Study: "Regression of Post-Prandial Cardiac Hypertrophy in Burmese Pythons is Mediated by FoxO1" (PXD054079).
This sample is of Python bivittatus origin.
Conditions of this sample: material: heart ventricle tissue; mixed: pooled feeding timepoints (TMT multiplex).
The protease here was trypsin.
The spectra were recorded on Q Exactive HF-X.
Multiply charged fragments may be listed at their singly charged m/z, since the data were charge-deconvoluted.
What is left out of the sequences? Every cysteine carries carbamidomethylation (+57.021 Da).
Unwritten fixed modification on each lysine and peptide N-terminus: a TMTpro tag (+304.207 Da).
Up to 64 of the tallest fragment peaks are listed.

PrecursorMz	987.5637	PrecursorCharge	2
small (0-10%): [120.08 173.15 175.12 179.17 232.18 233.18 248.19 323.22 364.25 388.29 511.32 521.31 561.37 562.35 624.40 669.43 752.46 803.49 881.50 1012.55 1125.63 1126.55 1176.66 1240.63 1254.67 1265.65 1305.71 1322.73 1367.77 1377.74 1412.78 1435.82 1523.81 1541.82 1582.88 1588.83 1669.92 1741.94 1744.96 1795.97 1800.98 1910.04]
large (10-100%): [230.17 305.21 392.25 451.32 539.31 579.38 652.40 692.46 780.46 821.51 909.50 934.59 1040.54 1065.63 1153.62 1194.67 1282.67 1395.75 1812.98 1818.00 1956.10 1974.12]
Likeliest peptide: SFLQEMLEIQK
Confidence in the match: high, 99%
Mods: only the fixed ones
Elemental formula: C77[13C]14H150N16[15N]4O25S
Error: -1.2 ppm
Share of listed intensity explained: 76%
Bonds covered: 10 of 10
Protein match: Cytochrome c oxidase assembly protein COX20, mitochondrial (LOC103048928, A0A9F2QZM2)
Precursor neutral mass: 1973.113 Da
Ions assigned:
| m/z | ion |
|---|---|
| 120.08 | Imm-F |
| 305.21 | whole tag |
| 364.25 | a1 |
| 392.25 | b1 |
| 451.32 | y1 |
| 511.32 | a2 |
| 521.31 | b2-H2O |
| 539.31 | b2 |
| 561.37 | y2-H2O |
| 562.35 | y2-NH3 |
| 579.38 | y2 |
| 624.40 | a3 |
| 652.40 | b3 |
| 692.46 | y3 |
| 752.46 | a4 |
| 780.46 | b4 |
| 803.49 | y4-H2O |
| 821.51 | y4 |
| 881.50 | a5 |
| 909.50 | b5 |
| 934.59 | y5 |
| 1012.55 | a6 |
| 1040.54 | b6 |
| 1065.63 | y6 |
| 1125.63 | a7 |
| 1153.62 | b7 |
| 1176.66 | y7-H2O |
| 1194.67 | y7 |
| 1254.67 | a8 |
| 1265.65 | b8-NH3 |
| 1282.67 | b8 |
| 1305.71 | y8-NH3 |
| 1322.73 | y8 |
| 1377.74 | b9-H2O |
| 1395.75 | b9 |
| 1435.82 | y9 |
| 1523.81 | b10 |
| 1582.88 | y10 |
| 1974.12 | p |